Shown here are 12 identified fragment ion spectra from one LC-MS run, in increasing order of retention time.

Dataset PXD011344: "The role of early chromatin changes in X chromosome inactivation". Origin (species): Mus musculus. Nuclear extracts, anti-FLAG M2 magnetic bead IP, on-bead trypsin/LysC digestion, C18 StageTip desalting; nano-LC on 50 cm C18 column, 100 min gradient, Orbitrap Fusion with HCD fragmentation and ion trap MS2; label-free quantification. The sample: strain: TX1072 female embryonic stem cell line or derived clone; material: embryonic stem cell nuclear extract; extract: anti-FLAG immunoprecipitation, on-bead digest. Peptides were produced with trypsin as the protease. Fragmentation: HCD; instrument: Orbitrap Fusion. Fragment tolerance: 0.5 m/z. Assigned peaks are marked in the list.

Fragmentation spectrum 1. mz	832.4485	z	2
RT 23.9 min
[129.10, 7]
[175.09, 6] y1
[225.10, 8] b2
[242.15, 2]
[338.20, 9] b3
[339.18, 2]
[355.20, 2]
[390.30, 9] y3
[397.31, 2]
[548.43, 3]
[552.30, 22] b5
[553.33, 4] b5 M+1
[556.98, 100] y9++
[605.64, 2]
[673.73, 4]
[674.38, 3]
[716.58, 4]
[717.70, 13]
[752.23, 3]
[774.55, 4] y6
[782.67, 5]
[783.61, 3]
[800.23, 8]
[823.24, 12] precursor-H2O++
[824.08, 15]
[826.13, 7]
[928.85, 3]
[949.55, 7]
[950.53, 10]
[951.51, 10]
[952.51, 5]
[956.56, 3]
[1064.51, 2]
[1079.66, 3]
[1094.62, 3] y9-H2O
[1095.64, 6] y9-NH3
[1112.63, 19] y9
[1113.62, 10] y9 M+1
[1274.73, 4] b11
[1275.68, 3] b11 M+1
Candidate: SHLVDPQILRDQSR
Conf.: 90%
Modified residues: none; Elemental formula: C70H118N24O23; Intensity explained: 63%

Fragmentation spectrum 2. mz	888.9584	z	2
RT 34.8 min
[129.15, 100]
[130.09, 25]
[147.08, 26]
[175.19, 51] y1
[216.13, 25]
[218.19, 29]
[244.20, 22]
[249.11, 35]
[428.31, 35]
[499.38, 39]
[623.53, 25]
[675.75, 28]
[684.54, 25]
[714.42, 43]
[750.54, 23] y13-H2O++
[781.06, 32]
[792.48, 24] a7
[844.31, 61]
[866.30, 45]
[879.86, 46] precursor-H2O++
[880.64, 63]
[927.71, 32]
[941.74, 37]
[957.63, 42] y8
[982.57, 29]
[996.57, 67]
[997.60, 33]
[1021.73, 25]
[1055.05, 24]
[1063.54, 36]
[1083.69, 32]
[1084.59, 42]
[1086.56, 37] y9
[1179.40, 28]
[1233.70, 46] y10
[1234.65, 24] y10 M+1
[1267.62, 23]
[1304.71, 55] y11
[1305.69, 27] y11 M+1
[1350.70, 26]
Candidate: KMNVAFEEQNAVLQR
Conf.: 90%
Modified residues: none; Elemental formula: C76H125N23O24S; Intensity explained: 26%

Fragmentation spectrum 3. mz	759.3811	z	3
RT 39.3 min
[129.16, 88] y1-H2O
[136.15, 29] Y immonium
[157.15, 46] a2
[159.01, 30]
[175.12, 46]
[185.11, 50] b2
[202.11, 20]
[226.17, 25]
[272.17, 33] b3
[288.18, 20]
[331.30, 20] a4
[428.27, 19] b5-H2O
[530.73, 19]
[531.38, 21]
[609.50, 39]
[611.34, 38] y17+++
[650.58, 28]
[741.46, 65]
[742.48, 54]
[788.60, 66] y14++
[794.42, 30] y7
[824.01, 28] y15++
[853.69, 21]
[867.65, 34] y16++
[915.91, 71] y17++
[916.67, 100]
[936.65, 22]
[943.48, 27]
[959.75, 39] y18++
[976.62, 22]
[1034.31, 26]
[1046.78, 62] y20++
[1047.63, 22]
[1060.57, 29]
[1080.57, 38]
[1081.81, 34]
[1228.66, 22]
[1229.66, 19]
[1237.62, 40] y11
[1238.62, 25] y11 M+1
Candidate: LASSSPSAPQLPSKMPDYSQGK
Conf.: 90%
Modified residues: none; Elemental formula: C98H158N26O34S; Intensity explained: 49%

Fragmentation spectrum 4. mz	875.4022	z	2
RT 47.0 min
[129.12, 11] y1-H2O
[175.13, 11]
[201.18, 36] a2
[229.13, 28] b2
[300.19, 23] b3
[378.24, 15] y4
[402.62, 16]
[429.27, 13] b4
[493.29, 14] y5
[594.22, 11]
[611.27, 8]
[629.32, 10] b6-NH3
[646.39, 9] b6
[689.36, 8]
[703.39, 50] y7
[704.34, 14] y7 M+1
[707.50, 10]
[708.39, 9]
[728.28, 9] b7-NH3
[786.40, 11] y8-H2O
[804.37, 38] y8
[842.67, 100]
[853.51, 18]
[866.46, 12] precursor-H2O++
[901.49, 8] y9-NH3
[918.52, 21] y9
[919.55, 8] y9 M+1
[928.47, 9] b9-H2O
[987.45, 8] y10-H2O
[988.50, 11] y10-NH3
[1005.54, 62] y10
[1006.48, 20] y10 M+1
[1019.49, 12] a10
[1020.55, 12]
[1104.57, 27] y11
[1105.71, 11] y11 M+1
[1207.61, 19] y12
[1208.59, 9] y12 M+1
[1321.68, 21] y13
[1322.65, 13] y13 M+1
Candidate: DLAENCVSNTPIDSSGK
Conf.: 99%
Modified residues: none; Elemental formula: C70H116N20O30S; Intensity explained: 73%

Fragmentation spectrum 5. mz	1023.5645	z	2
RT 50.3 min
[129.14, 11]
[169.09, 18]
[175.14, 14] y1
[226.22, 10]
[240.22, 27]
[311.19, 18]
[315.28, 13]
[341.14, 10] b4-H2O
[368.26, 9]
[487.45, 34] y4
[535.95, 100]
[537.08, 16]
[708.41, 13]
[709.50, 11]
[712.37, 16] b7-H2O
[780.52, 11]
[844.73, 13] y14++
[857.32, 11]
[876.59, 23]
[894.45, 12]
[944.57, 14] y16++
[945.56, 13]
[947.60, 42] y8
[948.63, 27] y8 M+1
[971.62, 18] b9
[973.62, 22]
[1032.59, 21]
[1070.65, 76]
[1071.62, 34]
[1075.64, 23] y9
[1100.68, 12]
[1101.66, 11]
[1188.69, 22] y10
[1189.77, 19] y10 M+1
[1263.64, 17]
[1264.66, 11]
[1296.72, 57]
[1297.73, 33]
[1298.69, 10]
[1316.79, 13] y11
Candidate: SATVELEKLQPSFEALKR
Conf.: 99%
Modified residues: none; Elemental formula: C91H152N24O29; Intensity explained: 30%

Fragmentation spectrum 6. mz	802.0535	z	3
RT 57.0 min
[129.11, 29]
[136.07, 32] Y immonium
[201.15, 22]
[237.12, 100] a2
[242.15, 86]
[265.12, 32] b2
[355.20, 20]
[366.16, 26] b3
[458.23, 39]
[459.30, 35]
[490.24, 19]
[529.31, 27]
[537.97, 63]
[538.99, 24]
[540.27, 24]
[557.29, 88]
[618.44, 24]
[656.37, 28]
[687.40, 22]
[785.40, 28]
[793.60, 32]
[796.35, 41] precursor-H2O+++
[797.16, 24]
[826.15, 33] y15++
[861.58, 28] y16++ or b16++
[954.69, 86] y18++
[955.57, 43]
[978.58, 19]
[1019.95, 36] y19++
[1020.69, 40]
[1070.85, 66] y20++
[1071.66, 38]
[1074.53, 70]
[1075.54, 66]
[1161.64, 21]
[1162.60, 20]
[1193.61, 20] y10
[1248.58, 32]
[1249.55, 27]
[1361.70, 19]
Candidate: TYTMGEASVASLHEDEQGIIPR
Conf.: 90%
Modified residues: none; Elemental formula: C102H162N28O37S; Intensity explained: 33%

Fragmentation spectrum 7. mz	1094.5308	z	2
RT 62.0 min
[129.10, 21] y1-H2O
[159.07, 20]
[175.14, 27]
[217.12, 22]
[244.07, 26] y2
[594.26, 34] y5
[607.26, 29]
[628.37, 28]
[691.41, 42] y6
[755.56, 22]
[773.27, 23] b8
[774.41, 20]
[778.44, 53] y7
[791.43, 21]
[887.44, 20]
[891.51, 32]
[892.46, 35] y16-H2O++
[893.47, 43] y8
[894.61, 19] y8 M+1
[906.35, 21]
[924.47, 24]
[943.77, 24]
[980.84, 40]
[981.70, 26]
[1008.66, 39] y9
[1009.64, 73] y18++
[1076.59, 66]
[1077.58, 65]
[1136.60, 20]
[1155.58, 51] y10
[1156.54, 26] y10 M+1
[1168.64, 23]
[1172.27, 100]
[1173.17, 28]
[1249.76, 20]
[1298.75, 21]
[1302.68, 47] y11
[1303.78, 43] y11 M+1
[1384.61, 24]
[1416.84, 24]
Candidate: GISEGDDVLFFDDSPPPRPK
Conf.: 99%
Modified residues: none; Elemental formula: C98H146N24O33; Intensity explained: 43%

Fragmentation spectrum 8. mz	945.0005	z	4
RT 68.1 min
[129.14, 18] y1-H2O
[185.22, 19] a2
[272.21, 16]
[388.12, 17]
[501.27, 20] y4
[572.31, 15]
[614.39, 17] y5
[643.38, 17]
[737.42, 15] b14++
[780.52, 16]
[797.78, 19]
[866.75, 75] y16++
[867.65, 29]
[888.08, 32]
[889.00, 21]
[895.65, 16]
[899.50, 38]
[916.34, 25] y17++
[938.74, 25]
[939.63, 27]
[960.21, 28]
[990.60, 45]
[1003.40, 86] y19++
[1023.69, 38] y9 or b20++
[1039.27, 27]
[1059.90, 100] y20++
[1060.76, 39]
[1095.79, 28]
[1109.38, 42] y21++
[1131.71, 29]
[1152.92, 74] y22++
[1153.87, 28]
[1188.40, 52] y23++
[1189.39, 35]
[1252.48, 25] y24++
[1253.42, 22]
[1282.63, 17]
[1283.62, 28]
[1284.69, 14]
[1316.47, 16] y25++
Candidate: VIQNSAECTEAQQASVLSSVPALKGEIPSPQLTRPK
Conf.: 90%
Modified residues: none; Elemental formula: C162H274N46O55S; Intensity explained: 50%

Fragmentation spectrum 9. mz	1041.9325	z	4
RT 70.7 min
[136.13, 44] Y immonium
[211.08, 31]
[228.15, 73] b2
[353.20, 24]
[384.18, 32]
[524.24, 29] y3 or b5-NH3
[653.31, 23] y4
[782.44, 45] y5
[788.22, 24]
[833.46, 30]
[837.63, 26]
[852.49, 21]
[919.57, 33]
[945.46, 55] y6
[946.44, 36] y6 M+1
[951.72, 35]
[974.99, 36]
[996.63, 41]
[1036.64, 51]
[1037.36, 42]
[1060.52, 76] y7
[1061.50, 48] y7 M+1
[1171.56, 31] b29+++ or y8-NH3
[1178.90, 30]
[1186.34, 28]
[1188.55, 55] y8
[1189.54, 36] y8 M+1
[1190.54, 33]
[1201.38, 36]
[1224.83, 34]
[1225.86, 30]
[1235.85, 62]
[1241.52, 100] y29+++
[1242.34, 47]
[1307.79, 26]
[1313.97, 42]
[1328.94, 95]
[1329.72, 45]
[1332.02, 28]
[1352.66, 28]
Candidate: VQSEPQEESWYDCHRETTASFSDTYQDYEEYWR
Conf.: 90%
Modified residues: none; Elemental formula: C182H246N46O66S; Intensity explained: 40%

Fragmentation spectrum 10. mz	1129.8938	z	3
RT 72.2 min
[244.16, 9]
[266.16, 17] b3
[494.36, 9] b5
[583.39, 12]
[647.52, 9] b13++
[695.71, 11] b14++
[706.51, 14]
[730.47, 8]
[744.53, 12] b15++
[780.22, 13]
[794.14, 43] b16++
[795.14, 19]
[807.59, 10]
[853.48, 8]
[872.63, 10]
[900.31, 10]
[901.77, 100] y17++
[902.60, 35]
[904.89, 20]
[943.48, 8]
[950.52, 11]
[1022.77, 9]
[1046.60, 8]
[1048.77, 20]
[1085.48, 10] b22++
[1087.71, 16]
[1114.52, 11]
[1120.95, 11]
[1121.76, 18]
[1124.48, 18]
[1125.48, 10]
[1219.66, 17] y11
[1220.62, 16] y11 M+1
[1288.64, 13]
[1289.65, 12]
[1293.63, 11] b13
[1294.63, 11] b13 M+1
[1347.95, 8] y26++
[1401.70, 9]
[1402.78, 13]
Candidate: AGHLDAEASGLRDPPVPPATTDPFLLAESDEAK
Conf.: 90%
Modified residues: none; Elemental formula: C148H231N39O52; Intensity explained: 44%

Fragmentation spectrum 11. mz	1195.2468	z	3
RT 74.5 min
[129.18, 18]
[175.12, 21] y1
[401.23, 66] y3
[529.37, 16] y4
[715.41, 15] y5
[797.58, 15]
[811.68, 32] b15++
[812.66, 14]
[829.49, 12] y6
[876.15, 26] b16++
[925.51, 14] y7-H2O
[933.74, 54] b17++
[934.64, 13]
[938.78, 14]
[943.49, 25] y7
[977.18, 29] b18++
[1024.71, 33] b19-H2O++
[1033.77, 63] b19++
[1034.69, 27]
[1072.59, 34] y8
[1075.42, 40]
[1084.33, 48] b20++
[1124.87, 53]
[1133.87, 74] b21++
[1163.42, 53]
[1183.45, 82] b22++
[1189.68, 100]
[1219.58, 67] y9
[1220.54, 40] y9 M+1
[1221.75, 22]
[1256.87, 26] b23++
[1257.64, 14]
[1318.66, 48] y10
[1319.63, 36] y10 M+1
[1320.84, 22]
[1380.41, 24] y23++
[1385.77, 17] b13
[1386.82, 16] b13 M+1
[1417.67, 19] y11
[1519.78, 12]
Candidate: GSNGAFYKGFIKDVHEDSLTVVFENNWQPER
Conf.: 99%
Modified residues: none; Elemental formula: C162H235N43O50; Intensity explained: 69%

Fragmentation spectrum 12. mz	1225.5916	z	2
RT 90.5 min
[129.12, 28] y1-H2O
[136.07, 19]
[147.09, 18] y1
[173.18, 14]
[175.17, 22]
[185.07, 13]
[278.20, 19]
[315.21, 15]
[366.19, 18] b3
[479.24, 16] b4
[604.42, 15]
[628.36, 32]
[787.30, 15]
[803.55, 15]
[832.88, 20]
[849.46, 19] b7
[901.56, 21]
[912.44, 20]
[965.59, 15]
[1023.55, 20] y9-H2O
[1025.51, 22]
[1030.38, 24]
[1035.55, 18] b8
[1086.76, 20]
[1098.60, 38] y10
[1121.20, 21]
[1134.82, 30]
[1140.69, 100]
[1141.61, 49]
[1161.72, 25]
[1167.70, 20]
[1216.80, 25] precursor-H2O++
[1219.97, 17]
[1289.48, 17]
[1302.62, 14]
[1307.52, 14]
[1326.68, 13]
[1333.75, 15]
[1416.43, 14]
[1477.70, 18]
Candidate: YMALIKEWPGYGSTLFDVECK
Conf.: 90%
Modified residues: none; Elemental formula: C114H168N24O32S2; Intensity explained: 23%